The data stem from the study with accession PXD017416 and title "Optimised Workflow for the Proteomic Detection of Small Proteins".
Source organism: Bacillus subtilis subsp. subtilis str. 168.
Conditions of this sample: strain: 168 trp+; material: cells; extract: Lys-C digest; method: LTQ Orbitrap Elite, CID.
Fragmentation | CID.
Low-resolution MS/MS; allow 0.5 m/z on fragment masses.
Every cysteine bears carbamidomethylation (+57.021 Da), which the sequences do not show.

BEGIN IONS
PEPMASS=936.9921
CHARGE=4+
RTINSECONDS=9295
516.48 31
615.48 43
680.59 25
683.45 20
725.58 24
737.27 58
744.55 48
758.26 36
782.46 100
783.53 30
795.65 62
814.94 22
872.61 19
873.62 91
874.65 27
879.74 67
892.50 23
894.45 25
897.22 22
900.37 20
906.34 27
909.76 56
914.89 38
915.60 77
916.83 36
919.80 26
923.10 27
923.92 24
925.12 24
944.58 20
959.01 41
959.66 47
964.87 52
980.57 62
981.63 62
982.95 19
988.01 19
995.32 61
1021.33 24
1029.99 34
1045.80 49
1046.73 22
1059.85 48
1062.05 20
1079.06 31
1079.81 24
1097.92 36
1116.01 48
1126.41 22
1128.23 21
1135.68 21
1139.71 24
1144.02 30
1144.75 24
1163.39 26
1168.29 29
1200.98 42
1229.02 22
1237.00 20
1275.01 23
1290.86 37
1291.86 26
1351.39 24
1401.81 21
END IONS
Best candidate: LN[Ammonia-loss]GGAMRVPTPNVSLVDLVAELNQEVTAEEVNAALK
Confidence in the match: 60%
Lower-ranked matches: LNGGAMRVPTPN[Ammonia-loss]VSLVDLVAELNQEVTAEEVNAALK, 5%
The fragments leave the site open.
Neutral mass: 3743.939 Da
Ions assigned under the best match:
y5 516.48
y6 615.48
y7 744.55
y8 873.62
y9 944.58
y10 1045.80
y11 1144.75
y13 1401.81
y18++ 964.87
y19++ 1021.33
y21++ 1128.23
b7 683.45
b8 782.46
b10 980.57
b13 1290.86
b16++ 795.65
b18++ 909.76
b19++ 959.01
b22++ 1116.01
b24++ 1237.00
b9 or y16++ 879.74
b8 isotope 783.53
y8 isotope 874.65
y10 isotope 1046.73
b13 isotope 1291.86